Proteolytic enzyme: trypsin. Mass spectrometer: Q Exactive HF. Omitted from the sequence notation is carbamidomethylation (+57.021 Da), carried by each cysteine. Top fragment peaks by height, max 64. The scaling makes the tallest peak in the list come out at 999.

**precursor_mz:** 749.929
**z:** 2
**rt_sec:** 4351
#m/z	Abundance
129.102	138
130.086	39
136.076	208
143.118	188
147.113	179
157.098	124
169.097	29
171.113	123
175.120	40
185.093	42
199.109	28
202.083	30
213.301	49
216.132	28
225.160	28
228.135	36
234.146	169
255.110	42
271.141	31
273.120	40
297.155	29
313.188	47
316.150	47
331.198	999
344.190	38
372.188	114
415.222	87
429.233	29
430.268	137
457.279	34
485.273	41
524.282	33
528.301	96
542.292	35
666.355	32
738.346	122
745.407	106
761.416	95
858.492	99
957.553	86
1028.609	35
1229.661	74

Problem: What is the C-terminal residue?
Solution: It is lysine (K).

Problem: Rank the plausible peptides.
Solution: {"VGIGGSAVITDVVPSK": "99%"}

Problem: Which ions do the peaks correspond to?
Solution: a2+ = 129.10, y1-NH3+ = 130.09, int(GI-CO) = 143.12, y1+ = 147.11, b2+ = 157.10, int(GI) = 171.11, int(PS) = 185.09, int(GGS) = 202.08, y2-H2O+ = 216.13, int(GIG) = 228.14, y2+ = 234.15, int(GGSA) = 273.12, y3-H2O+ = 313.19, int(TDV) = 316.15, y3+ = 331.20, int(TDVV) = 415.22, int(VITD) = 429.23, y4+ = 430.27, b7-H2O+ = 524.28, b7+ = 542.29, y7+ = 745.41, y8+ = 858.49, y9+ = 957.55, y10+ = 1028.61, y13+ = 1229.66

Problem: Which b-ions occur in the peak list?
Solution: b2 and b7.

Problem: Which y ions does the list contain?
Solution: y1, y2, y3, y4, y7, y8, y9, y10 and y13.

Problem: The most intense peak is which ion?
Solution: The identity of the m/z 331.198 peak is y3+: the last 3 residues (PSK), charge 1+.